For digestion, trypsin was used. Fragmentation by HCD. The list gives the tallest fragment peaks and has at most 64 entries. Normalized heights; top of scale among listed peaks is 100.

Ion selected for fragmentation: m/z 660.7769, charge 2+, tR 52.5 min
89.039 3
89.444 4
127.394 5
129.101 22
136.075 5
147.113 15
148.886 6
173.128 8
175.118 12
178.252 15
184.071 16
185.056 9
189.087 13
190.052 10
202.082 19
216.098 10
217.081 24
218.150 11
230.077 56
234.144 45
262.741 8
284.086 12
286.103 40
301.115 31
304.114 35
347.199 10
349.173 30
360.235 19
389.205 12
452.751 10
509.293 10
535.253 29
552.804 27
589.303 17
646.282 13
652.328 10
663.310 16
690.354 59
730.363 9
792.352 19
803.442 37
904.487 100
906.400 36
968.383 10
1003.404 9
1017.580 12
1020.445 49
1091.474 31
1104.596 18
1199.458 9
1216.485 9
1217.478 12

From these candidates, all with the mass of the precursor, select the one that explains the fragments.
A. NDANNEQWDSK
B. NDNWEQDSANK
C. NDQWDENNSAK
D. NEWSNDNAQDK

Best fit: A

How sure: very strong
Fragment ions:
y1-H2O: 129.101
y1: 147.113
a2: 202.082
b2: 230.077
y2: 234.144
b3-NH3: 284.086
b3: 301.115
y3: 349.173
y4: 535.253
y5-NH3: 646.282
y5: 663.310
y6: 792.352
y7: 906.400
y8-NH3: 1003.404
y8: 1020.445
y9: 1091.474
Likely co-fragmented peptide: SESITITNDKGR/2 at m/z 660.84, with y1 175.118, b2 217.081, b3 304.114, y3 360.235, y5 589.303, y6 690.354, y7 803.442, y8 904.487, y10 1104.596